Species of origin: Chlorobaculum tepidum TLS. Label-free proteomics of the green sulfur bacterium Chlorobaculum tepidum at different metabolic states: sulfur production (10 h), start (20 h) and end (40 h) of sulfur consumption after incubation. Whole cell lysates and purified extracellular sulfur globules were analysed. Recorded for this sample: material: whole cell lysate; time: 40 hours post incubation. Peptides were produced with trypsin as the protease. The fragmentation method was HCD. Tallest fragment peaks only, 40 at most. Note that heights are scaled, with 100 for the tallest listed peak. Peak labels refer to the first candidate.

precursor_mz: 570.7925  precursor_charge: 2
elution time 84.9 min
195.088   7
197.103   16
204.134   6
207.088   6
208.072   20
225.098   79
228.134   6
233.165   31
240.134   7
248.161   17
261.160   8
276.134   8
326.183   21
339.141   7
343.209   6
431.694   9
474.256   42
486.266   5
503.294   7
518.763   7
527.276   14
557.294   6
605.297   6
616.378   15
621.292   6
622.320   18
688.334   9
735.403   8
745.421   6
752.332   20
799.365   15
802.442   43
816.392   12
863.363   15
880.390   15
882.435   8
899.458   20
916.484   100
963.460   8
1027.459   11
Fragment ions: y4 at 503.294 | y5 +I at 616.378 | y6 +E at 745.421 | y7 +G at 802.442 | y8 +N at 916.484 | y9++ +H at 527.276 | b2 +SH at 225.098 | b3 +N at 339.141 | b7 at 752.332 | y4-NH3 at 486.266 | y8-NH3 at 899.458 | y9-NH3++ at 518.763 | b2-H2O at 207.088 | a2 at 197.103 | int IN at 228.134
Suggested sequence: SHNGEINTLR
Posterior probability: 0.99
Modifications: none
Backbone bonds with an ion: 7 of 9
Species: Chlorobaculum tepidum
Observed mass: 1139.570 Da